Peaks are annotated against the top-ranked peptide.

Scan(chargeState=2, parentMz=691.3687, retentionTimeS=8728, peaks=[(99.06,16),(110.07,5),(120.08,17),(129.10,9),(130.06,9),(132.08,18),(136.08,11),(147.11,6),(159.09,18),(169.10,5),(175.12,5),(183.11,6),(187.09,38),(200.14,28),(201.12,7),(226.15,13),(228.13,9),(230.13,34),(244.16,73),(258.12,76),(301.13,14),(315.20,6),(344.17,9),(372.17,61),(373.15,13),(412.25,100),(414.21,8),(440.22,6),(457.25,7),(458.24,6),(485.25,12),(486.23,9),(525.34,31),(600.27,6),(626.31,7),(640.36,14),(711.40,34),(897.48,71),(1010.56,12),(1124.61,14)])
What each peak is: 147.11 [y1 +K], 244.16 [y2 +P], 315.20 [y3 +A], 412.25 [y4 +P], 525.34 [y5 +I], 640.36 [y6 +D], 711.40 [y7 +A], 897.48 [y8 +W], 1010.56 [y9 +I], 1124.61 [y10 +N], 258.12 [b2 +AW], 372.17 [b3 +N], 485.25 [b4 +I], 129.10 [y1-H2O], 226.15 [y2-H2O], 230.13 [a2], 344.17 [a3], 457.25 [a4], 169.10 [internal PA], 200.14 [internal NI-CO], 228.13 [internal NI], 301.13 [internal WN], 414.21 [internal WNI], 486.23 [internal IWAD], 159.09 [imm W]
Suggested sequence: AWNIWADIPAPK
Probability: 99%
Close rivals: nothing close
Modifications: none
Chemical formula: C67H96N16O16
Calculated mass: 1380.7190 Da
Intensity explained: 80%
Bonds covered: 10 of 11
Source protein: Alpha-aminoadipic semialdehyde dehydrogenase (Aldh7a1, Q9DBF1)
Residues: 98-109
Species: Mus musculus
Order not fixed by the main ion series: A1-W2

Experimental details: The biological source of the sample is Mus musculus. Experimental condition: genotype: wild type. Enzyme: trypsin. The instrument was Q Exactive Plus, and the fragmentation method was HCD.